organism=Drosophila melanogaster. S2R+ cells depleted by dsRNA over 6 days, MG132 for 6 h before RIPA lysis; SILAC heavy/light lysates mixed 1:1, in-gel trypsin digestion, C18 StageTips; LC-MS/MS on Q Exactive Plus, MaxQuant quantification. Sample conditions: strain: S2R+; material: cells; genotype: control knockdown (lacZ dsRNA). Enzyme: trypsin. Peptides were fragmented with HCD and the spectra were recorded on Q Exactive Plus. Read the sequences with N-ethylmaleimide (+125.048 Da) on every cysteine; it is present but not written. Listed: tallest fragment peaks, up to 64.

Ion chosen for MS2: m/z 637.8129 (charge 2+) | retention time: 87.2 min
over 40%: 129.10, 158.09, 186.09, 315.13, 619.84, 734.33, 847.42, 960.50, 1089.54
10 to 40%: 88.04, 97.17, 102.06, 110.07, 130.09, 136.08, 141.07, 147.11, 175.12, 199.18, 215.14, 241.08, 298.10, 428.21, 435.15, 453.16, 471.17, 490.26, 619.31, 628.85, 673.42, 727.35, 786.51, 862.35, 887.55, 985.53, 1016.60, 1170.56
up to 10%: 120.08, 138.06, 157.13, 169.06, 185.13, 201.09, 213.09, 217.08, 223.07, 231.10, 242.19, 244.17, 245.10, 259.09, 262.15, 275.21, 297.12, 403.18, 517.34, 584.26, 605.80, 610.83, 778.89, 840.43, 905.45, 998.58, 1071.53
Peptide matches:
* NAEIIDEEVSR, 99%
Precursor error: -2.9 ppm
Cleavages seen: 8 of 10
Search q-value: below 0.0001
Protein's organism: Drosophila melanogaster
Neutral mass: 1273.611 Da
Residues whose order the peaks leave open: N1-A2, E8-V9
Assignments: {"imm. D": 88.04, "imm. E": 102.06, "a2": 158.09, "b2-NH3": 169.06, "y1": 175.12, "b2": 186.09, "internal-AE": 201.09, "internal-EE-CO": 231.10, "internal-EE-H2O": 241.08, "internal-EE": 259.09, "y2": 262.15, "b3-H2O": 297.12, "b3-NH3": 298.10, "b3": 315.13, "b4": 428.21, "y4": 490.26, "y5": 619.31, "y6": 734.33, "y7": 847.42, "y8": 960.50, "y9-H2O": 1071.53, "y9": 1089.54}